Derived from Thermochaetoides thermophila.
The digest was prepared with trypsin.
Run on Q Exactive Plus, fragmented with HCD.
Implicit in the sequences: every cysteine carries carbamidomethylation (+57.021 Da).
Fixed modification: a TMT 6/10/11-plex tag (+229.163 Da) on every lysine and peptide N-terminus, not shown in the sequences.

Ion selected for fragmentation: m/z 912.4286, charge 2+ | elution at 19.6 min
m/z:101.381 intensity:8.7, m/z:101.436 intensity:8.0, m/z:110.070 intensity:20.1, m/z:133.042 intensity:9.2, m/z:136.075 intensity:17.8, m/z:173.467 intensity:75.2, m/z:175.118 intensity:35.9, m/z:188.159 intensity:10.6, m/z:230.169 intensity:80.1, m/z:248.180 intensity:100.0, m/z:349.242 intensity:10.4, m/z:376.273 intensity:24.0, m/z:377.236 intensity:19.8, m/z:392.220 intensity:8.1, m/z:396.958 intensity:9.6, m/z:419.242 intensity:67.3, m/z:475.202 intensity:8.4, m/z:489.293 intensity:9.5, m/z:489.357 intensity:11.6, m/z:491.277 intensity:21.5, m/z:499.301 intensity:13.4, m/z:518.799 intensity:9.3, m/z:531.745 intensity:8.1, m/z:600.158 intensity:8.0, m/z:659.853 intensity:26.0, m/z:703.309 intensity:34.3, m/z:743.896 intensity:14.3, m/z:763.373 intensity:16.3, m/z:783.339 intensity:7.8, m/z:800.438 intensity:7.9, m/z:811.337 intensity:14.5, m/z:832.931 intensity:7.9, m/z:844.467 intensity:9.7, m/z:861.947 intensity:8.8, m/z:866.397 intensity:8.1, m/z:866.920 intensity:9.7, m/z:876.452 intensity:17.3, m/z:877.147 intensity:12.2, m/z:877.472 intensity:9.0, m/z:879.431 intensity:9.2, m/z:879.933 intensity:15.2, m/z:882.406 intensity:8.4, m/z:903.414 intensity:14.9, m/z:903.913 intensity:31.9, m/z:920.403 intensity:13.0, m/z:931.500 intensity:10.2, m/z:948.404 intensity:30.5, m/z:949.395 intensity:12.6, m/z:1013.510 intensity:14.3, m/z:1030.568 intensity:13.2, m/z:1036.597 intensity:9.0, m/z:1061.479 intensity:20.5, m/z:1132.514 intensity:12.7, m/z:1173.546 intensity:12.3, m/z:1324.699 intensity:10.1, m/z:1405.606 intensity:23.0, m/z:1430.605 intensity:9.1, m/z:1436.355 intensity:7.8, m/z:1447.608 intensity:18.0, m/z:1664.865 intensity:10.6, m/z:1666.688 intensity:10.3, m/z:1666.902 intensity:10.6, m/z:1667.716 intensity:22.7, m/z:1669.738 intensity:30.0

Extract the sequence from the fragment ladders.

The precursor ion (m/z 912.4286, charge 2+) has a neutral mass of 1822.843 Da.

y series, read from the C-terminus, starting from water plus a proton (19.018):
y1 175.118: +156.100 = R
y3 419.242: +244.124 = a gap (could be F + P, or L/I + M, in either order)
y? 763.373: +344.131 = an unread stretch
y? 876.452: +113.079 = L/I
y? 1013.510: +137.058 = H
y? 1173.546: +160.036 = C(+57.02)
y? 1447.608: +274.062 = a gap (could be C(+57.02) + N, in either order)
Step from the last y ion to MH+: 376.24 = F with the terminal +229.16

Start at 1.007 (a proton) and follow the b series from the N-terminus:
b1 377.236: +376.229 = F with the terminal +229.16
b2 491.277: +114.041 = N
b4 811.337: +320.060 = perhaps C(+57.02) + C(+57.02)
b5 948.404: +137.067 = H
b6 1061.479: +113.075 = L/I
b7 1132.514: +71.035 = A
b? 1405.606: +273.092 = a gap (could be S + W, in either order)
From the end of the b ladder to the whole peptide (MH+, less water): 400.23 = an unread stretch

Between the cleavages of b 491.277 and y 1173.546, by the precursor mass: 160.03 = C(+57.02)

The steps fix FNCCHLA[gap 273.092][gap 244.124]R, where a mass stands for residues that they leave open. Leu and Ile weigh the same, so both are written L.

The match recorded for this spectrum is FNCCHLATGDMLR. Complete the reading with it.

- TGD: calculated 273.096, observed 273.092
- ML: calculated 244.125, observed 244.124
Peptide mass: 1822.848 Da (calculated).

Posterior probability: 99%
What each peak is: whole tag (230.169); y3 (419.242); y1 (175.118); b10 2+ (703.309); precursor-NH3 2+ (903.913); b5 (948.404); b10 (1405.606); b2 (491.277); b6 (1061.479); imm(H) (110.070); b1 (377.236); y12 (1447.608); y8 (876.452); y7 (763.373); precursor-H2O 2+ (903.414); b4 (811.337); y9 (1013.510); a5 (920.403); b7 (1132.514); y10 (1173.546); a1 (349.242); imm(C(cam)) (133.042); y12-NH3 (1430.605); a4 (783.339)